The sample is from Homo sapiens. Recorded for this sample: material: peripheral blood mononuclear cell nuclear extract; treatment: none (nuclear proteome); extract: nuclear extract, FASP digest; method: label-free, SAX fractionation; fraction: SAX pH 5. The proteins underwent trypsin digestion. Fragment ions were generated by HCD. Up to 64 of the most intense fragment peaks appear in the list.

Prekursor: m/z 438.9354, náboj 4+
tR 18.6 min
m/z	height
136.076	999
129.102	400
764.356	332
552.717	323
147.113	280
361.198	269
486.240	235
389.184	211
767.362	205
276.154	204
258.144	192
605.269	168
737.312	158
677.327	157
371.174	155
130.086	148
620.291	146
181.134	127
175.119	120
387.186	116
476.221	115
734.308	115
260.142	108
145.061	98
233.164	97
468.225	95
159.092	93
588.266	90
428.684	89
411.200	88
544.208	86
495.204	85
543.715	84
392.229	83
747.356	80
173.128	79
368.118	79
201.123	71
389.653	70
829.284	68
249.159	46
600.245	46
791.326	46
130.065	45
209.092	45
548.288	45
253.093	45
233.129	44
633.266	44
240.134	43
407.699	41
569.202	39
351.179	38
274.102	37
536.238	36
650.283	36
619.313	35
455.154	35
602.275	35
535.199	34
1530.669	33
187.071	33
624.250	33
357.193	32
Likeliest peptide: KMEPYDDHSNMEEK
Reliability: 99%
Alternatives: none close
Modified residues: none | Molecular formula: C72H109N19O28S2 | Precursor error: -0.3 ppm | Matched intensity: 55% | Taxon: Homo sapiens | Precursor neutral mass: 1751.712 Da | Residues the ladder does not order: K1-M2, D7-H8, M11-E12
Fragment ions: 129.102 y1-H2O; 130.086 y1-NH3; 136.076 imm. Y; 147.113 y1; 253.093 int(DH); 258.144 y2-H2O; 260.142 b2; 276.154 y2; 368.118 int(DDH); 371.174 b3-H2O; 387.186 y3-H2O; 389.184 b3; 428.684 y7-H2O 2+; 455.154 int(DDHS); 468.225 b4-H2O; 486.240 b4; 495.204 y8 2+; 536.238 y4; 543.715 b9-NH3 2+; 544.208 y9-NH3 2+; 552.717 y9 2+; 600.245 b10-H2O 2+; 650.283 y5; 737.312 y6